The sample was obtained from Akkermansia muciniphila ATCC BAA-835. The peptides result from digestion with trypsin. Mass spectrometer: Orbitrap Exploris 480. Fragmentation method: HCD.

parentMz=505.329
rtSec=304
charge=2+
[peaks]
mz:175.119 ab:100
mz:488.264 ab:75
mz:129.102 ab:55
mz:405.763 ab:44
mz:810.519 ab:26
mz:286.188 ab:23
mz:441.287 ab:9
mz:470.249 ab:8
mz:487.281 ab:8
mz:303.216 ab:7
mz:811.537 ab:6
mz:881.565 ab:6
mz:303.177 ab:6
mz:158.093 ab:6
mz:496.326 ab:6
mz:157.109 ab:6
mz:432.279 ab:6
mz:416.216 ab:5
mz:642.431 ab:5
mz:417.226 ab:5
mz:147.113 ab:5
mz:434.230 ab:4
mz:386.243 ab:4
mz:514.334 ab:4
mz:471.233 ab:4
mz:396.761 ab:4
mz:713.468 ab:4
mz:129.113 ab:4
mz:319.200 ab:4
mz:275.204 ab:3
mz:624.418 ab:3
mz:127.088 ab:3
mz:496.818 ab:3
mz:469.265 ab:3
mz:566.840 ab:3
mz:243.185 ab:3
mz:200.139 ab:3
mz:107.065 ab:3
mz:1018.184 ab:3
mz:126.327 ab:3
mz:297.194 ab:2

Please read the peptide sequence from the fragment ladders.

The precursor appears at m/z 505.329 with charge 2+; its neutral mass is 1008.643 Da.

y series, read from the C-terminus, beginning at water plus a proton (19.018):
y1 147.113: +128.095 = K
y? 386.243: +239.130 = a gap that this step does not resolve
y? 514.334: +128.091 = K
y? 642.431: +128.097 = K
y? 713.468: +71.037 = A
y? 810.519: +97.051 = P
y? 881.565: +71.046 = A
From the end of the y ladder to the whole peptide (MH+): 128.09 = K

b series, N-terminal end first, starting from the mass of a proton (1.007):
b2 200.139: +199.132 = a gap (could be A + K, in either order)
b3 297.194: +97.055 = P
b5 496.326: +199.132 = a gap (could be A + K, in either order)
b6 624.418: +128.092 = K

The steps fix KAPAKK(239.130 Da)K, where a mass stands for residues that they leave open.

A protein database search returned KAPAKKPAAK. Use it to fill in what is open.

239.130 Da is PAA, whose residues add up to 239.127.
Its calculated mass is 1008.644 Da, and the precursor gives 1008.643.

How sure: 99%
Explained peaks: 129.102 (y(1)-H2O) | 147.113 (y(1)) | 200.139 (b(2)) | 297.194 (b(3)) | 386.243 (y(4)) | 396.761 (b(8)++) | 405.763 (y(8)++) | 432.279 (b(9)++) | 441.287 (y(9)++) | 496.326 (b(5)) | 496.818 (p-NH3++) | 514.334 (y(5)) | 624.418 (b(6)) | 642.431 (y(6)) | 713.468 (y(7)) | 810.519 (y(8)) | 881.565 (y(9))